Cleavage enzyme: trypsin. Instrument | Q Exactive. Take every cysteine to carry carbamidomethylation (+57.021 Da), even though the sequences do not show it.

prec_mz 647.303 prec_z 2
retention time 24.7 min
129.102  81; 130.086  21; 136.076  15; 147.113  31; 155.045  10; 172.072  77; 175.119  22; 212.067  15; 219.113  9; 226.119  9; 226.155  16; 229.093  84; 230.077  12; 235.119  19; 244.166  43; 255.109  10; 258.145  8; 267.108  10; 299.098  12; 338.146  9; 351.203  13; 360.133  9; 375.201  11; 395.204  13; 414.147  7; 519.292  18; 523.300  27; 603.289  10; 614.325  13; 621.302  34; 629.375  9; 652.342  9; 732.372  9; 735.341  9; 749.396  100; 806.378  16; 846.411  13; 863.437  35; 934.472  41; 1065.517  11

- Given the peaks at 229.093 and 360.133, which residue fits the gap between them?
  Spacing 131.040 -> methionine (M), residue mass 131.040.

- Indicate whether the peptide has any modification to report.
  No, none.

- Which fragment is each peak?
  147.113 (y1); 523.300 (y4); 652.342 (y5); 749.396 (y6); 375.201 (y6++); 863.437 (y7); 934.472 (y8); 1065.517 (y9); 172.072 (b2); 229.093 (b3); 360.133 (b4); 129.102 (y1-H2O); 130.086 (y1-NH3); 732.372 (y6-NH3); 846.411 (y7-NH3); 155.045 (b2-NH3); 212.067 (b3-NH3); 414.147 (b5-NH3); 603.289 (internal PEGYR); 136.076 (immonium Y)

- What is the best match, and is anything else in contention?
  NGGMANPEGYRK - 0.99

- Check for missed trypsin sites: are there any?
  1 altogether: after R11.

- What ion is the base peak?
  Identity of m/z 749.396: y6 - the last 6 residues (PEGYRK), charge 1+.

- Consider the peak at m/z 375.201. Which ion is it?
  The signal at m/z 375.201 is annotated y6++: the last 6 residues (PEGYRK), charge 2+.